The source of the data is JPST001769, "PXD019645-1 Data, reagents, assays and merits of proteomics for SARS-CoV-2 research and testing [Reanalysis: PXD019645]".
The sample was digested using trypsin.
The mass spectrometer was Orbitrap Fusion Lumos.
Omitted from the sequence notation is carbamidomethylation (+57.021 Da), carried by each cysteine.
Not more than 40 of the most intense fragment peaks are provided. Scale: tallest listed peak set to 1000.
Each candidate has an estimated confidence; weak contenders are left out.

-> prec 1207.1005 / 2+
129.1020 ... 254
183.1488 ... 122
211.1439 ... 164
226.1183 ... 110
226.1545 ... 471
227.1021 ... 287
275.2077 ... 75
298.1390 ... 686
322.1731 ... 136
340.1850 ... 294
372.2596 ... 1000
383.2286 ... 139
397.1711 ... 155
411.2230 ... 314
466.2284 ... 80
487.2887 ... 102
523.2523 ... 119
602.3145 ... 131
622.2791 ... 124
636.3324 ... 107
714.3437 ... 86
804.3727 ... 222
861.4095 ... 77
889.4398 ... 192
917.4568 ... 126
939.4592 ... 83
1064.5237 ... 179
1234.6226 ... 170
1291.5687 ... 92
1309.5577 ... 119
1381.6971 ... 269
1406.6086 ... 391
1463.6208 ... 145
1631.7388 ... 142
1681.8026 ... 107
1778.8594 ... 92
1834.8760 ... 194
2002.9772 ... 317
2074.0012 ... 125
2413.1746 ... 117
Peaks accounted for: y2+ +KK = 275.2077; y3+ +P = 372.2596; y4+ +D = 487.2887; y5+ +D = 602.3145; y7+ +SD = 804.3727; y9+ +FL = 1064.5237; y11+ +GL = 1234.6226; y12+ +F = 1381.6971; y16++ = 889.4398; y17+ +G = 1834.8760; y19+ +PA = 2002.9772; y20+ +A = 2074.0012; b2+ +IP = 211.1439; b3+ +E = 340.1850; b4+ +A = 411.2230; b7+ +PAG = 636.3324; b10+ +PPS = 917.4568; y1-H2O+ = 129.1020; b3-H2O+ = 322.1731; a2+ = 183.1488; a4+ = 383.2286; prec+ = 2413.1746; int PAG = 226.1183; int PK = 226.1545; int PE = 227.1021; int PEA = 298.1390; int PPSD = 397.1711; int PEAPA = 466.2284; int PEAPAG = 523.2523
Ranked matches:
#1 IPEAPAGPPSDFGLFLSDDDPKK | 99%
Molecular formula: C110H165N25O36
Theoretical neutral mass: 2412.1849 Da
Precursor mass error: +0.6 ppm
Intensity explained: 82%
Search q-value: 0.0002
Order not shown by the fragments: I1-P2, P5-A6, P8-S10, G13-L14, F15-L16, S17-D18